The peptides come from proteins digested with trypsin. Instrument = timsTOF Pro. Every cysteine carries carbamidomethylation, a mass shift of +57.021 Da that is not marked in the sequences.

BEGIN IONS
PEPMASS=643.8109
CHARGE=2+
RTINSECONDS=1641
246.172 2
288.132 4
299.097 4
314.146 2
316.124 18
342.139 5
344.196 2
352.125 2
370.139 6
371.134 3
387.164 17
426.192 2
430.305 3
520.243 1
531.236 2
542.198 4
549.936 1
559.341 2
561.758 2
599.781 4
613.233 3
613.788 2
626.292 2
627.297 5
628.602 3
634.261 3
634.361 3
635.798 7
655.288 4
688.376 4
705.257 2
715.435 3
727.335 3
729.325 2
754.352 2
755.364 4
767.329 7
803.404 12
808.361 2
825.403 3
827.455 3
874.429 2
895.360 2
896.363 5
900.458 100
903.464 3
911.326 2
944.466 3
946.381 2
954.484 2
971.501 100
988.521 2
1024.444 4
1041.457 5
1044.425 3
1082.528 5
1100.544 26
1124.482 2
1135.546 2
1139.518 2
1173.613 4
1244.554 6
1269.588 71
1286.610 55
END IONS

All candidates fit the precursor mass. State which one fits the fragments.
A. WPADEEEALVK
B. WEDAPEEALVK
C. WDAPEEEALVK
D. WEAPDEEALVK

Answer: D

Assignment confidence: 99%
Peak labels: {"y9": 971.501, "y8": 900.458, "precursor": 1286.610, "y10": 1100.544, "b2": 316.124, "b3": 387.164, "y7": 803.404, "y10-H2O": 1082.528, "b9": 1041.457, "y6": 688.376, "int(PDEEAL)": 655.288, "a2": 288.132, "y4": 430.305, "y5": 559.341, "y9-NH3": 954.484}